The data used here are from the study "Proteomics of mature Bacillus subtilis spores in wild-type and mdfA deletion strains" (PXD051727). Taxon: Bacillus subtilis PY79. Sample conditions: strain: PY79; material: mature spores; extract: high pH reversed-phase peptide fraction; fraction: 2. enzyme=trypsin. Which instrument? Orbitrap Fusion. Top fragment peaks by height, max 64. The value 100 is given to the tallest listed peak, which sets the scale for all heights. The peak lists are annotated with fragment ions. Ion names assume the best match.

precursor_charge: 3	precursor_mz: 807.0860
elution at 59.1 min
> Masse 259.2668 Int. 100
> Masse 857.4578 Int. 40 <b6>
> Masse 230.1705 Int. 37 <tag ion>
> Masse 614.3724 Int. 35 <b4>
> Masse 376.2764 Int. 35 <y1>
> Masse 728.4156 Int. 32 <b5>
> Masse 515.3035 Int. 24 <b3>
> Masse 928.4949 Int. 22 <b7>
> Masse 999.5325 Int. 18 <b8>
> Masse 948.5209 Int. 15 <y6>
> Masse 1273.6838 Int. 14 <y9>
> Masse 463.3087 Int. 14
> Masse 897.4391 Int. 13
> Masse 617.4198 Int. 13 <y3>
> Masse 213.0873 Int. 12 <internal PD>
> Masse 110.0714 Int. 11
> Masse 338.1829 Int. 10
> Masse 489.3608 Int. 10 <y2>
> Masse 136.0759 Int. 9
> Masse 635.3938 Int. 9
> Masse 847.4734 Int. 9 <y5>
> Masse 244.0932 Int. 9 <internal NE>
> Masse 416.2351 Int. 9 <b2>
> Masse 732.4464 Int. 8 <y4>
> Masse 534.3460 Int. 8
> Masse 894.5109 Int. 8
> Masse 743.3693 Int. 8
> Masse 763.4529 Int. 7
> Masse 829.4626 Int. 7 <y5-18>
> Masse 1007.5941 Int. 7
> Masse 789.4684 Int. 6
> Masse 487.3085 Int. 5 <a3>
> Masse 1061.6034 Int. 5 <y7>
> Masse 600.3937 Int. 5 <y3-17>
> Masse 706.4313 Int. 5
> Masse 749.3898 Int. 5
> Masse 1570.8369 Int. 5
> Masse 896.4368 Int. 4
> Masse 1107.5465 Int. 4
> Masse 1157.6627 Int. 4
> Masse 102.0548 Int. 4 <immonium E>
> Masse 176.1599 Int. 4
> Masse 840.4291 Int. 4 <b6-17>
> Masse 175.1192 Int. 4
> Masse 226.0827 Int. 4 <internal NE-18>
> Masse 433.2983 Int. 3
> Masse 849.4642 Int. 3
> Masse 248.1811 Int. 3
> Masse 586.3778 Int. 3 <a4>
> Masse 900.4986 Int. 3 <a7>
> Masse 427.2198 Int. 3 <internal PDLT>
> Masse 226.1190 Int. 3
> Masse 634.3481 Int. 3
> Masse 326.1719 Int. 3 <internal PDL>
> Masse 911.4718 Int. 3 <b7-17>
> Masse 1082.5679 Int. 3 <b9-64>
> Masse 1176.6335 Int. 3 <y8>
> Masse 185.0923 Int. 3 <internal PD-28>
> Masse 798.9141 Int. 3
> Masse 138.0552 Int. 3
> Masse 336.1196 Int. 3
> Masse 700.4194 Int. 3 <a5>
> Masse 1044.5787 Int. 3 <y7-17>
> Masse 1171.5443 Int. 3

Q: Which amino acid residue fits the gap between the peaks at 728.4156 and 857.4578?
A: The difference is 129.0422, which corresponds to glutamate (E), residue mass 129.0426.

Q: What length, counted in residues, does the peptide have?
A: Number of residues: 18.

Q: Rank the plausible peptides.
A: {"(+229.16)-GEVVNEAAM(+15.99)PDLTDDQLK(+229.16)": "99%"}

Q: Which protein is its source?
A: Pyruvate dehydrogenase E1 component subunit alpha (pdhA, P21881), residues 33 to 50.

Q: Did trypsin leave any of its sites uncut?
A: It has none.

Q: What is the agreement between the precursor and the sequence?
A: The error is +0.3 ppm relative to the theoretical m/z of 807.0857.